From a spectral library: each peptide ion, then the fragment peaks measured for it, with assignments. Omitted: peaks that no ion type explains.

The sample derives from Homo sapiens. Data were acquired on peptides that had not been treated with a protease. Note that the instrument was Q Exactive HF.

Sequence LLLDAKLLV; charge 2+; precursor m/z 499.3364
72.082 12 V immonium
84.082 8 K-17 immonium
86.097 100 L/I immonium
118.087 8 y1
199.181 64 a2
200.140 6 int. AK
227.176 28 b2
315.167 3 int. DAK
428.253 11 int. LDAK
455.292 3 b4
472.351 4 y4
543.387 5 y5
654.421 20 b6
658.417 10 y6
767.507 5 b7
771.501 13 y7
Confidence: 0.99